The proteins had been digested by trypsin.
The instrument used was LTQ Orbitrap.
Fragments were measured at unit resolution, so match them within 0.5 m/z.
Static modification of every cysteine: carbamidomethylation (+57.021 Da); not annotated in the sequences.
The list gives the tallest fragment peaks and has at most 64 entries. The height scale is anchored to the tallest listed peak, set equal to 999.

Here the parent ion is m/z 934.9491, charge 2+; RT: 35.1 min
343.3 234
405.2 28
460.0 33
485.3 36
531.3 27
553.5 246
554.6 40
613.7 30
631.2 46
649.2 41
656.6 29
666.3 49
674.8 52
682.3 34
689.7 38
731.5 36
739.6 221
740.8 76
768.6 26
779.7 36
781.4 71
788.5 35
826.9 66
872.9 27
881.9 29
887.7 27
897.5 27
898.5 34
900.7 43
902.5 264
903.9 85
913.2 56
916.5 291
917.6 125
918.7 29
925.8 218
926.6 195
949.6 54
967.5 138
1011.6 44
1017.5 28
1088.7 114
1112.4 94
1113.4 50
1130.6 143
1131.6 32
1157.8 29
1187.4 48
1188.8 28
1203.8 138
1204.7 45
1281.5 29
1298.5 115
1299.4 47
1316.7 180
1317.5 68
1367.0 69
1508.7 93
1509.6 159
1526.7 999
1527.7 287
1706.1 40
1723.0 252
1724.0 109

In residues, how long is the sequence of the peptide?
17 residues.

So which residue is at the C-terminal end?
K (lysine).

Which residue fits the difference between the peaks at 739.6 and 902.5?
Subtraction gives 162.9, which matches the residue mass of tyrosine (Y) (163.1).

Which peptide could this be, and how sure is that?
1. SEATNYDSVYGEPIPVK (confidence 0.99)

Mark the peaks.
y3 = 343.3, y5 = 553.5, y7 = 739.6, y8 = 902.5, y10 = 1088.7, y11 = 1203.8, b6 = 666.3, b7 = 781.4, b9 = 967.5, b10 = 1130.6, b12 = 1316.7, b14 = 1526.7, b16 = 1723.0, b5-H2O = 485.3, b6-NH3 = 649.2, b9-H2O = 949.6, b14-H2O = 1508.7, y5 iso1 = 554.6, b10 iso1 = 1131.6, y11 iso1 = 1204.7, b12 iso1 = 1317.5, b14 iso1 = 1527.7, b16 iso1 = 1724.0

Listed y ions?
y3, y5, y7, y8, y10 and y11.

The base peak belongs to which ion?
m/z 1526.7 corresponds to b14, i.e. the first 14 residues (SEATNYDSVYGEPI), charge 1+.

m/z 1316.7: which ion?
What appears at m/z 1316.7 is b12, namely the first 12 residues (SEATNYDSVYGE), charge 1+.

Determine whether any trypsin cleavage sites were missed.
No missed cleavages.